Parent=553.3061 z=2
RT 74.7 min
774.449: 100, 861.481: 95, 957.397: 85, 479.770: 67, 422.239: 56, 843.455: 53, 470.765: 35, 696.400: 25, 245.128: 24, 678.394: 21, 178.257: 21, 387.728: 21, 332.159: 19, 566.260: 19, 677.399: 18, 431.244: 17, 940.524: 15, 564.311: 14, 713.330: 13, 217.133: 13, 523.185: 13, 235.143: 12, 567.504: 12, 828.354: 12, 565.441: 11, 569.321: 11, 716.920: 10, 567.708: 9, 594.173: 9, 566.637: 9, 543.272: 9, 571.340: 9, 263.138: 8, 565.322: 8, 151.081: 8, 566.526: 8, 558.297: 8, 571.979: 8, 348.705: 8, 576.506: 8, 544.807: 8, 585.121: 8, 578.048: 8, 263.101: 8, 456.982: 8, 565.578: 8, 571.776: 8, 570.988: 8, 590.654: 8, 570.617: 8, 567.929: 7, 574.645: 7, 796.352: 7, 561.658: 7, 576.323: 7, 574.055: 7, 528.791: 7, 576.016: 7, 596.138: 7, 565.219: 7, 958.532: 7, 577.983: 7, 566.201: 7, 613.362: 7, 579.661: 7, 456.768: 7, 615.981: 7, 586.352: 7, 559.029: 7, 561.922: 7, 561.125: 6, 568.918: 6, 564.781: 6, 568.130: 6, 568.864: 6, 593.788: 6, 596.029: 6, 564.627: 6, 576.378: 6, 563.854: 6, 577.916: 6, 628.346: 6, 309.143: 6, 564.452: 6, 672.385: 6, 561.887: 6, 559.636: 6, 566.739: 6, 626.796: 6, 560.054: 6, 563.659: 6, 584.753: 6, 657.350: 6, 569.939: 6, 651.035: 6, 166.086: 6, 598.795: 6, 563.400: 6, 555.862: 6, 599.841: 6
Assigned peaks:
m/z 774.45: y6
m/z 861.48: y7
m/z 479.77: y8++
m/z 422.24: y7-H2O++
m/z 470.77: b8++
m/z 245.13: b2
m/z 387.73: y6++
m/z 332.16: b3
m/z 677.40: y5
m/z 431.24: y7++
m/z 940.52: b8
m/z 564.31: y4
m/z 217.13: a2
m/z 958.53: y8
m/z 166.09: y1
Likeliest peptide: FPSPIRLEF
Certainty: 99%
Modifications: none
Molecular formula: C54H80N12O13
Calculated monoisotopic mass: 1104.5968 Da
Precursor mass error: +0.8 ppm
Matched intensity: 38%
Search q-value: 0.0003
Precursor neutral mass: 1104.598 Da

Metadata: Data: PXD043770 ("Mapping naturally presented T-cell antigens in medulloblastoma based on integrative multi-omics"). Sampled organism(s): Homo sapiens. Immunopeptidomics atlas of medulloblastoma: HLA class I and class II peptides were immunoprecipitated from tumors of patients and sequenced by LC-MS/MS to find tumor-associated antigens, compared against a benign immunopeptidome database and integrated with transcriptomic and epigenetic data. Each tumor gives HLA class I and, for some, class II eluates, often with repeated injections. No protease step here; the peptides were measured undigested. Fragment spectra were generated by CID and measured on Orbitrap Fusion Lumos.